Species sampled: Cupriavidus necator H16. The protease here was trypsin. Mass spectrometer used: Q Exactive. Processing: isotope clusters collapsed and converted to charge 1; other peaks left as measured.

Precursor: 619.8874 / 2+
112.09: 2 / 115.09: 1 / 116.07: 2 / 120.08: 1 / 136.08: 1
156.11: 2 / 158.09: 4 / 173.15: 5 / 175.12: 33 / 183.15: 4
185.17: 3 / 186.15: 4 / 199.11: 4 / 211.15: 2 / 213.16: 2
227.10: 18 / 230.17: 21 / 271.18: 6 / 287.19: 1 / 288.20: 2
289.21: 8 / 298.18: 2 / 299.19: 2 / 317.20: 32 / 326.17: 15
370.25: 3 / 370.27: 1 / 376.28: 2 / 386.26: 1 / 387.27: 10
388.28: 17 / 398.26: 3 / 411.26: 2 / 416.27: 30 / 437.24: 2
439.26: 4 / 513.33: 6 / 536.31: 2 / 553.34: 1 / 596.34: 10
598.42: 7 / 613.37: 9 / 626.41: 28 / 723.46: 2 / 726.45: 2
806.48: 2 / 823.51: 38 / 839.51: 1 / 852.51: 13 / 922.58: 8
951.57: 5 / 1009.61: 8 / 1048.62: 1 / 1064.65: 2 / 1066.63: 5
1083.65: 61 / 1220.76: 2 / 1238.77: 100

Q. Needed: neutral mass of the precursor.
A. 1237.760 Da = 2 × (m/z − 1.00728).

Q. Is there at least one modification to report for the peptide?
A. Yes, this peptide has a TMT 6/10/11-plex tag on the N-terminus.

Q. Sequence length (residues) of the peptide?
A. Residue count: 9.

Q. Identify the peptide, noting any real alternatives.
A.
* [+229.1629]-SVPIPEVIR, probability 0.99

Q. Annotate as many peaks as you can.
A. precursor at 1238.77, y7 at 823.51, y1 at 175.12, b1 at 317.20, b2 at 416.27, b4 at 626.41, cleaved tag at 230.17, internal PE at 227.10, a2 at 388.28, internal PEV at 326.17, b6 at 852.51, y3 at 387.27, y5-NH3 at 596.34, y5 at 613.37, y8 at 922.58, a1 at 289.21, a4 at 598.42, b3 at 513.33, y2-NH3 at 271.18, b7 at 951.57, y1-NH3 at 158.09, internal PE-CO at 199.11, internal IPEV at 439.26, internal PI-CO at 183.15, b2-H2O at 398.26, internal VI-CO at 185.17, y3-NH3 at 370.25, internal PI at 211.15, y7-NH3 at 806.48, internal PIPEV at 536.31, b5 at 723.46, internal VI at 213.16, imm R-NH3 at 112.09, y2 at 288.20, internal PIPE at 437.24, b8 at 1064.65, y6 at 726.45

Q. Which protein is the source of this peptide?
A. ABC-type transporter, periplasmic component (H16_A0935, Q0KD40), residues 181 to 189.

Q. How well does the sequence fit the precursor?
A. The computed m/z is 619.8871; the error is therefore +0.4 ppm.